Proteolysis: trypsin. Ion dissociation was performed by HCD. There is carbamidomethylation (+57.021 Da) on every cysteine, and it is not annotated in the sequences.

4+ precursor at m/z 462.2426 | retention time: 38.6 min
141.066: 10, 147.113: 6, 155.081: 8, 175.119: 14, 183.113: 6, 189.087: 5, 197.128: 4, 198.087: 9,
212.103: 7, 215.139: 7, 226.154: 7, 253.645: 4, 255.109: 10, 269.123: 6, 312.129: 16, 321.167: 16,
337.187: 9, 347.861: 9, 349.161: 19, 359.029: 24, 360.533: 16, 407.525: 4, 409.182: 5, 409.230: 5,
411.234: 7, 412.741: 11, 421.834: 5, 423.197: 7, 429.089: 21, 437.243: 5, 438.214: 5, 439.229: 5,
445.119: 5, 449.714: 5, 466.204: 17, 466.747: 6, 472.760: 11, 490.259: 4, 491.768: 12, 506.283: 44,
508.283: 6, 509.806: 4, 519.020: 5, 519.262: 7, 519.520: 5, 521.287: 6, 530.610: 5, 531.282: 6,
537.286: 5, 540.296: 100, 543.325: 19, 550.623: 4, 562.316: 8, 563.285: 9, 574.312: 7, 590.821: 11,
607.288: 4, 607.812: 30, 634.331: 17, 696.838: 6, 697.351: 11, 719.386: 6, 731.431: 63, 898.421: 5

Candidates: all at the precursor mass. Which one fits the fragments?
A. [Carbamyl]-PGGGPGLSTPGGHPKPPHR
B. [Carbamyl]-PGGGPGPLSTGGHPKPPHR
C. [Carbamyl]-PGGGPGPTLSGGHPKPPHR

[Carbamyl]-PGGGPGLSTPGGHPKPPHR, choice A.

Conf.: 99%
Matched peaks: 175.119 -> y1, 409.230 -> y3, 506.283 -> y4, 253.645 -> y4 2+, 731.431 -> y6, 491.768 -> y9 2+, 540.296 -> y10 2+, 360.533 -> y10 3+, 590.821 -> y11 2+, 634.331 -> y12 2+, 719.386 -> y14 2+, 531.282 -> y16 3+, 141.066 -> b1, 198.087 -> b2, 255.109 -> b3, 312.129 -> b4, 409.182 -> b5, 466.204 -> b6, 155.081 -> internal GP, 189.087 -> internal ST, 212.103 -> internal GGP, 226.154 -> internal PK, 269.123 -> internal GGGP, 349.161 -> internal PGGH, 574.312 -> internal PGGHPK